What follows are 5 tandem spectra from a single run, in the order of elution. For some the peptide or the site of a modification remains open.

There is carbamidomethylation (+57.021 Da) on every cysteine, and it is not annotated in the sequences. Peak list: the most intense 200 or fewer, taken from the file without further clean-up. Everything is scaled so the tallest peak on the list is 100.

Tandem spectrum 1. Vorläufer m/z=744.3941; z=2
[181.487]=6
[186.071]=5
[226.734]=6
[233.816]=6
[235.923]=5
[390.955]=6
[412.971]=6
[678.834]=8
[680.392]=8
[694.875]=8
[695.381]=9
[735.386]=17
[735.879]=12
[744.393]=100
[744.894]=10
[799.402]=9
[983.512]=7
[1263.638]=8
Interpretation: QARAEKDLAEASAK (toss-up, 45%)
Annotated peaks:
735.386	p-H2O++
744.393	p++
744.894	p++ iso1
799.402	b7+
983.512	b9+

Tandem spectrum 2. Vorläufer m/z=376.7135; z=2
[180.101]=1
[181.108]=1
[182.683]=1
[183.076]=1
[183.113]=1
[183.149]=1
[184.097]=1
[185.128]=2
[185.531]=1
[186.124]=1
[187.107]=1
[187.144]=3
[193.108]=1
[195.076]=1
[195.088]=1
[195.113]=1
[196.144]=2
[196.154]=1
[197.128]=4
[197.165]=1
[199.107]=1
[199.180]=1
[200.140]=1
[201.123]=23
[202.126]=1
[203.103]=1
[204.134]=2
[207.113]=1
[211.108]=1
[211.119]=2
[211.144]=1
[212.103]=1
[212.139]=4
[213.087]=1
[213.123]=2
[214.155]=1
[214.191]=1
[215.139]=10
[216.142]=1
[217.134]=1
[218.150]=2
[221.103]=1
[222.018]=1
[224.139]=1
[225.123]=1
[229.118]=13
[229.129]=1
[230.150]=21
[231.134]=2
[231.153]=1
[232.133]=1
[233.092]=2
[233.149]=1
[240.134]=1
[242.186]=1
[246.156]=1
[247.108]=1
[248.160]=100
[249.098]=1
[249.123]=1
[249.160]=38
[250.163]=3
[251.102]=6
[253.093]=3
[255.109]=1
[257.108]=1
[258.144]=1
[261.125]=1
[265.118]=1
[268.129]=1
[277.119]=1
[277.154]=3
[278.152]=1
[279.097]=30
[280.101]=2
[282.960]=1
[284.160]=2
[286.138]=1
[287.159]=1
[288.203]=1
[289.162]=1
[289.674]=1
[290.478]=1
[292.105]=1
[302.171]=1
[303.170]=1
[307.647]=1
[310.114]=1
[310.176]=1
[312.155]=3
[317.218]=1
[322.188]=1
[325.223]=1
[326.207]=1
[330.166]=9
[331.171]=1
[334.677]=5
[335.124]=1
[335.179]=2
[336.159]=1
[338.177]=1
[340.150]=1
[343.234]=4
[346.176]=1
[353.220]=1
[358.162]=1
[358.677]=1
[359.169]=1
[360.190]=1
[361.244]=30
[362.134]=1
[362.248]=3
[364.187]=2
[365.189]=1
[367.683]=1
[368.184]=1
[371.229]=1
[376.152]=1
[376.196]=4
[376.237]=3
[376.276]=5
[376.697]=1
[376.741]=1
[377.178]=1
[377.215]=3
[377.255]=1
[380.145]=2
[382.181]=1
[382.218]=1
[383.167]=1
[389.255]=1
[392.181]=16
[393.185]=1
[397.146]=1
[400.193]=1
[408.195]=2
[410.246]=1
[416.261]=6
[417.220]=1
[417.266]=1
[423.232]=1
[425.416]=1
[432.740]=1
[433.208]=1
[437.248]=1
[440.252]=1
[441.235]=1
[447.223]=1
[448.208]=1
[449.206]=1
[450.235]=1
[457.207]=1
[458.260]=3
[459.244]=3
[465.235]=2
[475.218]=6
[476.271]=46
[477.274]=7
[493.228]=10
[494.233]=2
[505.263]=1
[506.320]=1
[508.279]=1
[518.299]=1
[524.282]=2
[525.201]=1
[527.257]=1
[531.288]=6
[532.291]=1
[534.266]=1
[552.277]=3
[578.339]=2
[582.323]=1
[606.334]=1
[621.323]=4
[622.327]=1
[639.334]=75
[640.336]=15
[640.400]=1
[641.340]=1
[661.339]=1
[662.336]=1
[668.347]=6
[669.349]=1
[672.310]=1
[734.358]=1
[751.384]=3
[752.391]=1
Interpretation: unidentified

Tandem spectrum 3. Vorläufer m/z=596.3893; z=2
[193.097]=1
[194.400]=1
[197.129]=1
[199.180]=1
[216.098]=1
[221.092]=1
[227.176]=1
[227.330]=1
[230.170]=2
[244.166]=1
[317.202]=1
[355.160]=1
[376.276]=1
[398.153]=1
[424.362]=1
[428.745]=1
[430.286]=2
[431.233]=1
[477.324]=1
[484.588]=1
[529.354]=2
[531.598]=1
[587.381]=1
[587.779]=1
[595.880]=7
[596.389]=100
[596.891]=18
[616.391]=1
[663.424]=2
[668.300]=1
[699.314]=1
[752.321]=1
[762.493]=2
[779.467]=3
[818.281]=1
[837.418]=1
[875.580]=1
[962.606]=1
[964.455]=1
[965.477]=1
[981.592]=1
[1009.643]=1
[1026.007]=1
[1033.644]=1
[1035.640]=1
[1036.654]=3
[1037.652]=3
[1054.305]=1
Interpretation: unknown

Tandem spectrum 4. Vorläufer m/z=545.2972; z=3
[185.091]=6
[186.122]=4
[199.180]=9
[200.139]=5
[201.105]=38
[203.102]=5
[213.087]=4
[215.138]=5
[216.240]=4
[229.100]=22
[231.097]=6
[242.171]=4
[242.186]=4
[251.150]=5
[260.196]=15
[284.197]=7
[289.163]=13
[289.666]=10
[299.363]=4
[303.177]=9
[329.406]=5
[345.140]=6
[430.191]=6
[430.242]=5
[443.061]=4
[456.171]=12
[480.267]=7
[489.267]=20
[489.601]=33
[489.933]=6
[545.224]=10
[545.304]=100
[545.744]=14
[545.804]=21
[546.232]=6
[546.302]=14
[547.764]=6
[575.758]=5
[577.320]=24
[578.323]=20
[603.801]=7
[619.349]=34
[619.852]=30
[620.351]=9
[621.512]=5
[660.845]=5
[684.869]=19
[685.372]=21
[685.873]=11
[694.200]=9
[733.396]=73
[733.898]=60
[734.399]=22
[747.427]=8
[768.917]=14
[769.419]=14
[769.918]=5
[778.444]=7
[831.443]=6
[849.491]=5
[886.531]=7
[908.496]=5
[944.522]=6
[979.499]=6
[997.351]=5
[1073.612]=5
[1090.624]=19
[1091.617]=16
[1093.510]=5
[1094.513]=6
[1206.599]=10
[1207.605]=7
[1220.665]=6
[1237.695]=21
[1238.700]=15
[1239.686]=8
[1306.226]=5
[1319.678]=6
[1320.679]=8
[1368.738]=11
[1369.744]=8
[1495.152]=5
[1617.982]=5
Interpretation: unassigned
Seems to contain ions of: LLGNFQLVGIPPAHR, charge 3, m/z 544.65; its peaks: b3+ 284.197, y4+ 480.267, b5+ 545.304, y5+ 577.320, y7+ 747.427

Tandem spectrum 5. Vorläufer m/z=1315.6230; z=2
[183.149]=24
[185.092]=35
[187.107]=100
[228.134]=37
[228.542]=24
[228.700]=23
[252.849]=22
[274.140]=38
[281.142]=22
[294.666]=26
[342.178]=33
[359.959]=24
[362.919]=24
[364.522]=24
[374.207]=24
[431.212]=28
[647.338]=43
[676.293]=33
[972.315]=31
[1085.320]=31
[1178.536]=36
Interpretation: unknown

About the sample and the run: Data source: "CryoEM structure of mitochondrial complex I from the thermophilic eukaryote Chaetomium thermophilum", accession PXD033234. organism=Thermochaetoides thermophila. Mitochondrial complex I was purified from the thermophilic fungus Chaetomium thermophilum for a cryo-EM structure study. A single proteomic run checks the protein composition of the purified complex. Digestion enzyme: trypsin. The instrument in this experiment was Orbitrap Fusion Lumos; ions were fragmented by HCD.